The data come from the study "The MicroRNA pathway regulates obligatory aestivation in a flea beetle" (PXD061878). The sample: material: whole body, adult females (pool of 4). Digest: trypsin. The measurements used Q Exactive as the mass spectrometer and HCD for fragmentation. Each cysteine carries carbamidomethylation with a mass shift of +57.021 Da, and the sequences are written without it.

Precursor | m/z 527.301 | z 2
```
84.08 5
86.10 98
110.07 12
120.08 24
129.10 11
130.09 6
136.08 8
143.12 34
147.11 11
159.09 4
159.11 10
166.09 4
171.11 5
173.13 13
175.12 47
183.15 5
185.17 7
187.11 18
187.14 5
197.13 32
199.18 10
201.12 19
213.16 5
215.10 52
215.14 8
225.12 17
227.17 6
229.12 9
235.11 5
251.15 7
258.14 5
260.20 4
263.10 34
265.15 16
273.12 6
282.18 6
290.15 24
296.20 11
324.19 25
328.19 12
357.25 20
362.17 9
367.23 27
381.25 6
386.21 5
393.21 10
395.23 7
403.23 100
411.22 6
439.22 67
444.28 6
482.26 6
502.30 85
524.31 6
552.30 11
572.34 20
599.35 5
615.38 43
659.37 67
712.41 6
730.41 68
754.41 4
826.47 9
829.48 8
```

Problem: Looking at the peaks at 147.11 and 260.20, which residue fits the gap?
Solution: The spacing comes out at 113.09. That corresponds to leucine or isoleucine (L/I), residue mass 113.08.

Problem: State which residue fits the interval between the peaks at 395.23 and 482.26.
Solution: The match is serine (S): gap 87.03, residue mass 87.03.

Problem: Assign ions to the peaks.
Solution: 84.08 is Imm-K-NH3 | 86.10 is Imm-L/I | 129.10 is y1-H2O | 130.09 is y1-NH3 | 147.11 is y1 | 197.13 is a2 | 225.12 is b2 | 258.14 is int GIS | 260.20 is y2 | 357.25 is y3 | 367.23 is a4 | 395.23 is b4 | 444.28 is y4 | 482.26 is b5 | 572.34 is y6 | 659.37 is y7 | 829.48 is y9

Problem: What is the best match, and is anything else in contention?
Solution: [-17.0265]-QLGISGASPLK 0.99

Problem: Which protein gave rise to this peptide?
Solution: Elongation factor 1-beta (PSYICH_LOCUS2090, A0A9P0CE77), residues 69 to 79.

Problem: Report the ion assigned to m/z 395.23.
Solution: m/z 395.23 is labelled b4, which refers to the first 4 residues (QLGI), charge 1+.